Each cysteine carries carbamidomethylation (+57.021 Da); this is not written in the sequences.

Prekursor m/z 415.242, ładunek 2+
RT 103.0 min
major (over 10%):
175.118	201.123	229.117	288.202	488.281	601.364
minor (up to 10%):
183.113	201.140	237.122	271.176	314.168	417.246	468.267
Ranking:
1. DLIAEIR, very strong
Elemental formula: C36H64N10O12; Calculated mass: 828.4705 Da; Explained intensity: 93%; Neutral mass: 828.469 Da; Order not shown by the fragments: D1-L2
Peak labels:
m/z 175.118: y(1) +R
m/z 288.202: y(2) +I
m/z 417.246: y(3) +E
m/z 488.281: y(4) +A
m/z 601.364: y(5) +I
m/z 229.117: b(2) +DL
m/z 271.176: y(2)-NH3
m/z 201.123: a(2)
m/z 314.168: int IAE

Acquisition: Sample conditions: organism: Synechococcus sp; material: cells; medium: Aquil synthetic seawater. The digesting enzyme was trypsin. Which instrument? Q Exactive.